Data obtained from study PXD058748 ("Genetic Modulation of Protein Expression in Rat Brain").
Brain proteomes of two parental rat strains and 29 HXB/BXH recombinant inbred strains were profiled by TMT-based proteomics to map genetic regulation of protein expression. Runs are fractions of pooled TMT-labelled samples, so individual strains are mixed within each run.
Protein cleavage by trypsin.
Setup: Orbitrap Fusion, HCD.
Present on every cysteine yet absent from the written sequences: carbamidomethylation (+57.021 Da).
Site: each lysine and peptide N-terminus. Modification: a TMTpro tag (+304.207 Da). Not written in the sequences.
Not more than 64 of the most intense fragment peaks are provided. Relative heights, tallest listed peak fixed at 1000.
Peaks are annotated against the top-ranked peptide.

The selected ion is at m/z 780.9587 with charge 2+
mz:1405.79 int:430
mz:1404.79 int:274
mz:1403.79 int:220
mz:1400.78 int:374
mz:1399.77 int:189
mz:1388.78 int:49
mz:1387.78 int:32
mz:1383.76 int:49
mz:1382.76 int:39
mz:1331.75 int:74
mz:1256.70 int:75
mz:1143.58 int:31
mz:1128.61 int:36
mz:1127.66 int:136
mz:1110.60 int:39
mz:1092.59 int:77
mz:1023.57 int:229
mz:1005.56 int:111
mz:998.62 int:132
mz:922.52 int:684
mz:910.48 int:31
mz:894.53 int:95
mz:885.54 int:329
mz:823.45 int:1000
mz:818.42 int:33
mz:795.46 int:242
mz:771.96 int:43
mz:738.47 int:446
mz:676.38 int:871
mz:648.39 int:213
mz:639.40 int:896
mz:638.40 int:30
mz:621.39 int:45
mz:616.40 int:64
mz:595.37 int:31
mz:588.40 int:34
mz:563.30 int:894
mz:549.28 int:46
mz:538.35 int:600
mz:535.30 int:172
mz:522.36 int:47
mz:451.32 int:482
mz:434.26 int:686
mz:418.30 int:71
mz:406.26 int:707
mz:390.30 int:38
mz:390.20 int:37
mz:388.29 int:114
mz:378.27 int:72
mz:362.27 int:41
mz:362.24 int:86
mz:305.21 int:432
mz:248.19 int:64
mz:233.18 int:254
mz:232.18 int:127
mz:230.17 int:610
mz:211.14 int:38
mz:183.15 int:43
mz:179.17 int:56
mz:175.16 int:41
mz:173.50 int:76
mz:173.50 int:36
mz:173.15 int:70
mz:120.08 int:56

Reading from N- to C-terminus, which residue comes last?
Lysine (K).

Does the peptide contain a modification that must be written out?
None.

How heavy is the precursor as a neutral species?
1559.903 Da = 2 × (m/z − 1.00728).

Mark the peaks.
451.32 = y1, 538.35 = y2, 639.40 = y3, 738.47 = y4, 885.54 = y5, 998.62 = y6, 1127.66 = y7, 434.26 = b1, 563.30 = b2, 676.38 = b3, 823.45 = b4, 922.52 = b5, 1023.57 = b6, 1110.60 = b7, 621.39 = y3-H2O, 1005.56 = b6-H2O, 1092.59 = b7-H2O, 406.26 = a1, 535.30 = a2, 648.39 = a3, 795.46 = a4, 894.53 = a5, 771.96 = precursor-H2O^2+, 390.20 = internal ELF, 120.08 = Imm-F, 305.21 = intact tag

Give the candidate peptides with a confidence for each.
EELFVTSK
Certainty: firm, 99%

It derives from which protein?
Aldo-keto reductase family 1 member A1 (Akr1a1, P51635), residues 73 to 80.

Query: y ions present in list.
y1, y2, y3, y4, y5, y6 and y7.

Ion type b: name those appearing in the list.
b1, b2, b3, b4, b5, b6 and b7.